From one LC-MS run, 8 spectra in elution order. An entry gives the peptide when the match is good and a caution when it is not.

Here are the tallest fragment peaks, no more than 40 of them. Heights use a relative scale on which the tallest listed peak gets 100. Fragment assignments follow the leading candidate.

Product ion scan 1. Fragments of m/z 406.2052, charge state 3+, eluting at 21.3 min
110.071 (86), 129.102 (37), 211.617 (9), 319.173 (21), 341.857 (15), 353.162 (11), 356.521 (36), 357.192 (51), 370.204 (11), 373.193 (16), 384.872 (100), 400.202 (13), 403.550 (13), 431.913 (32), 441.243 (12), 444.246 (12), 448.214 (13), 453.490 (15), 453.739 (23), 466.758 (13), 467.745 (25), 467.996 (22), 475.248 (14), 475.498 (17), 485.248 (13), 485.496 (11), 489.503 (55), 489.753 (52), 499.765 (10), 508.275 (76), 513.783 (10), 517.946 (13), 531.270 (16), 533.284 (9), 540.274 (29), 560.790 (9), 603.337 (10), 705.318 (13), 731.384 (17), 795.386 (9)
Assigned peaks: immonium H = 110.071 | b3²⁺ = 211.617 | p-CH4SO³⁺ = 384.872 | p-H2O³⁺ = 400.202 | b7-NH3²⁺ = 453.739 | y8-CH4SO²⁺ = 508.275 | y8-H2O²⁺ = 531.270 | y4-CH4SO = 533.284 | y8²⁺ = 540.274 | y6-CH4SO = 731.384 | y6 = 795.386
Call: HQRPTFRQM[Oxidation] 0.80; or something else 0.20
Observed mass: 1215.594 Da

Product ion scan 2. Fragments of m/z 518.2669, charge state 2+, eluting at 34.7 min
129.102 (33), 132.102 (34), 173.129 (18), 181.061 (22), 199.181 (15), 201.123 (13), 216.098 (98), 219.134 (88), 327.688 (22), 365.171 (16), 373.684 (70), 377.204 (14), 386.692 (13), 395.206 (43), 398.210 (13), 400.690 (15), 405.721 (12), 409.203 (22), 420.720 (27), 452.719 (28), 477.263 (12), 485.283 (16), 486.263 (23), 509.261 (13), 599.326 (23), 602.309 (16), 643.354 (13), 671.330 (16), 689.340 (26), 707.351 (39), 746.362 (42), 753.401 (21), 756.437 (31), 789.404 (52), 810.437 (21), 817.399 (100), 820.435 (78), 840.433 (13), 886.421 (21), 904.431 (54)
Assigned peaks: y1 = 132.102 | y2-H2O = 201.123 | b2 = 216.098 | y2 = 219.134 | b6-NH3²⁺ = 365.171 | b6²⁺ = 373.684 | b7-NH3²⁺ = 400.690 | b7²⁺ = 409.203 | b8²⁺ = 452.719 | b4 = 485.283 | p-H2O²⁺ = 509.261 | b5 = 599.326 | y6-CH4SO = 643.354 | y6-H2O = 689.340 | y6 = 707.351 | b6 = 746.362 | b7-CH4SO = 753.401 | y7-CH4SO = 756.437 | a7 = 789.404 | b7 = 817.399 | y7 = 820.435 | b8-CH4SO = 840.433 | b8-H2O = 886.421 | b8 = 904.431
Call: SQIRNM[Oxidation]ASL 0.99
PTMs: oxidation on M6
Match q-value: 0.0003
Species: Homo sapiens
Observed mass: 1034.519 Da

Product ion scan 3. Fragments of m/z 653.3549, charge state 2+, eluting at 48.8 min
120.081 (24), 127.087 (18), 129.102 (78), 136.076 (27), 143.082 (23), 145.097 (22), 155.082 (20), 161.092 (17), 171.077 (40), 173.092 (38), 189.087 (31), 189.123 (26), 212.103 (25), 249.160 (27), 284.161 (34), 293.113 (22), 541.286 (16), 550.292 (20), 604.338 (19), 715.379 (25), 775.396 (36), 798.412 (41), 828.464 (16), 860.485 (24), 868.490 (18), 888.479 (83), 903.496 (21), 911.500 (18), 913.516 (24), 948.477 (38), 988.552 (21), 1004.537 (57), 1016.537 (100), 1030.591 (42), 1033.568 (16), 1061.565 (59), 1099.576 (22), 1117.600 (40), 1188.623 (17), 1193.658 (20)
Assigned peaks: internal TA-CO = 145.097 | internal TA-H2O = 155.082 | a2 = 161.092 | b2-H2O = 171.077 | internal TA = 173.092 | b2 = 189.087 | y2 = 189.123 | b3-H2O = 284.161 | b10-H2O²⁺ = 550.292 | b7 = 775.396 | a8 = 860.485 | b8 = 888.479 | y8 = 903.496 | y9 = 1004.537 | b9 = 1016.537 | b10-H2O = 1099.576 | b11 = 1188.623
Call: STITSREIQTAV 0.99
PTMs: none
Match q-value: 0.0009
Observed mass: 1304.695 Da

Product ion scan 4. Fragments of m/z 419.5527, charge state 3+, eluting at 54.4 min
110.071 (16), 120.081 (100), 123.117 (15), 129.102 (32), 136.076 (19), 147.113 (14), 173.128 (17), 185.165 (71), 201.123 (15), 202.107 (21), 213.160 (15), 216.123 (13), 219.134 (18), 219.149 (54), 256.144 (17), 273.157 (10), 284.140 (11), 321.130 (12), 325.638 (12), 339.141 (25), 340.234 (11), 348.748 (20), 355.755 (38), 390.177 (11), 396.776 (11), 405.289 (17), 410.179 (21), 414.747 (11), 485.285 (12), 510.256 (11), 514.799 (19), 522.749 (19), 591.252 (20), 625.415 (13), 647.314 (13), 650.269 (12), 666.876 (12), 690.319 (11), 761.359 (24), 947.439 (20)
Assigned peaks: immonium H = 110.071 | immonium F = 120.081 | y1-H2O = 129.102 | y1 = 147.113 | a2 = 185.165 | b2 = 213.160 | y4 = 510.256 | y8²⁺ = 522.749 | y5 = 647.314 | internal PWNHD = 650.269 | y6 = 761.359 | y7 = 947.439
Call: LVPWNHDFTK 0.99
PTMs: none
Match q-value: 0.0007
Species: Homo sapiens
Observed mass: 1255.636 Da

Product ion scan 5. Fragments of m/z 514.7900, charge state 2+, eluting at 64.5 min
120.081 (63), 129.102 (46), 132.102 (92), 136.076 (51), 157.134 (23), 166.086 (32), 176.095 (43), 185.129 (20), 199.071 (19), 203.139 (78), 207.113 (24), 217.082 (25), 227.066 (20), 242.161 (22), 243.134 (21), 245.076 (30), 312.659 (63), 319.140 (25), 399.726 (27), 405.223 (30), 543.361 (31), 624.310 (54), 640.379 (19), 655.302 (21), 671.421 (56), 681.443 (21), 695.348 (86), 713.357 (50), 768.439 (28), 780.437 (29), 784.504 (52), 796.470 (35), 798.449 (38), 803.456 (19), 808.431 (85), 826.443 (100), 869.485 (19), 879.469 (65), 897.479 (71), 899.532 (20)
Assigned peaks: y1 = 132.102 | y2-H2O = 185.129 | y2 = 203.139 | a2 = 217.082 | b2-H2O = 227.066 | b2 = 245.076 | b5-H2O²⁺ = 312.659 | y5 = 543.361 | b5-H2O = 624.310 | y6 = 671.421 | b6-H2O = 695.348 | b6 = 713.357 | y7 = 784.504 | a7 = 798.449 | b7-H2O = 808.431 | b7 = 826.443 | a8 = 869.485 | b8-H2O = 879.469 | b8 = 897.479 | y8 = 899.532
Call: EDLQRALAL 0.99
PTMs: none
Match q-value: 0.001
Species: Homo sapiens
Observed mass: 1027.565 Da

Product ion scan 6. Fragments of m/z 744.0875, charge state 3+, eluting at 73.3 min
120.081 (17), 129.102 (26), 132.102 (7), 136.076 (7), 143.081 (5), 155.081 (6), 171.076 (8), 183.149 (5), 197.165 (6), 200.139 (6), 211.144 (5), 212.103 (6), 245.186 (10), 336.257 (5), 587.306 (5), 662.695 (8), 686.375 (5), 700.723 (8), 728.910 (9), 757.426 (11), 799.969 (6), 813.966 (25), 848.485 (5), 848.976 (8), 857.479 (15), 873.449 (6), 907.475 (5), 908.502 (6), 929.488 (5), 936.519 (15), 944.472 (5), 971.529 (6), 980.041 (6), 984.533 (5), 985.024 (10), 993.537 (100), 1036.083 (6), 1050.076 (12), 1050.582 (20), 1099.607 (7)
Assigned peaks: immonium F = 120.081 | y1 = 132.102 | internal PL-CO = 183.149 | internal PL = 211.144 | y2 = 245.186 | y6-NH3 = 587.306 | b6 = 686.375 | b12²⁺ = 728.910 | b13²⁺ = 757.426 | b14²⁺ = 813.966 | b15-H2O²⁺ = 848.485 | b15-NH3²⁺ = 848.976 | b15²⁺ = 857.479 | y17-H2O²⁺ = 929.488 | b17²⁺ = 936.519 | b18-H2O²⁺ = 984.533 | b18-NH3²⁺ = 985.024 | b18²⁺ = 993.537 | b19²⁺ = 1050.076 | b19²⁺ 13C = 1050.582 | b9 = 1099.607
Call: KILESDRKEPLFGISTGNLI 0.90
PTMs: none
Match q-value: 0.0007
Species: Homo sapiens
Observed mass: 2229.241 Da

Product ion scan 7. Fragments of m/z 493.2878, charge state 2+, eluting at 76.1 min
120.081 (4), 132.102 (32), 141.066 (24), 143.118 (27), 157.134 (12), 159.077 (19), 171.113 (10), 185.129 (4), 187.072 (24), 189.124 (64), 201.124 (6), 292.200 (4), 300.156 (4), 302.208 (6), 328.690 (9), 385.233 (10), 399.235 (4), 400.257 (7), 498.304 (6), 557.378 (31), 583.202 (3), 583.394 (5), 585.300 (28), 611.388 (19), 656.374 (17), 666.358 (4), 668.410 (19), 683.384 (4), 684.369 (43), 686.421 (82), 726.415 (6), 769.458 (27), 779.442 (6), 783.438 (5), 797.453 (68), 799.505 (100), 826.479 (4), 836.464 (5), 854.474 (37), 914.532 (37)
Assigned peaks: y1 = 132.102 | a2 = 159.077 | y2-H2O = 171.113 | b2 = 187.072 | y2 = 189.124 | b3 = 300.156 | y3 = 302.208 | internal LER = 399.235 | y7²⁺ = 400.257 | internal LERV = 498.304 | y5 = 557.378 | b5 = 585.300 | a6 = 656.374 | b6-H2O = 666.358 | y6-H2O = 668.410 | b6 = 684.369 | y6 = 686.421 | a7 = 769.458 | b7-H2O = 779.442 | b7 = 797.453 | y7 = 799.505 | a8 = 826.479 | b8-H2O = 836.464 | b8 = 854.474 | y8 = 914.532
Call: ADLERVLGL 0.99
PTMs: none
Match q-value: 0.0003
Species: Homo sapiens
Observed mass: 984.561 Da

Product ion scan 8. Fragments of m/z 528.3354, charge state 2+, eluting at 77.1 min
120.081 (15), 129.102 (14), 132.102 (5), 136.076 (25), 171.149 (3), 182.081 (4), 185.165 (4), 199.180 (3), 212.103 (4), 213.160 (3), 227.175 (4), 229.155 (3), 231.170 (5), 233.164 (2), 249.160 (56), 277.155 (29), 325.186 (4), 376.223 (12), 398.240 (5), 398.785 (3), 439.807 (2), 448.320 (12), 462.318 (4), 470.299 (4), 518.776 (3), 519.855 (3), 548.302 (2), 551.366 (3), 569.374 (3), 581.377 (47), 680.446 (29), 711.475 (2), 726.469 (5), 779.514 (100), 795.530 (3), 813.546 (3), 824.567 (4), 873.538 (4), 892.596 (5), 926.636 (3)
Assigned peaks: y1 = 132.102 | immonium Y = 136.076 | internal IV-CO = 185.165 | internal IV = 213.160 | y2 = 229.155 | a2 = 249.160 | b2 = 277.155 | b3 = 376.223 | y5 = 581.377 | y6 = 680.446 | y7 = 779.514 | y8 = 892.596
Call: YIVVPRVPL 0.99
PTMs: none
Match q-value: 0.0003
Species: Homo sapiens
Observed mass: 1054.656 Da

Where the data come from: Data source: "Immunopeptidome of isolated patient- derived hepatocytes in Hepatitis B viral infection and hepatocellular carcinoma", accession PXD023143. Biological source: Homo sapiens. Sample conditions: extract: HLA-I bound peptides (immunoprecipitation). Protease: none. Mass spectrometer Orbitrap Fusion Lumos, fragmentation HCD.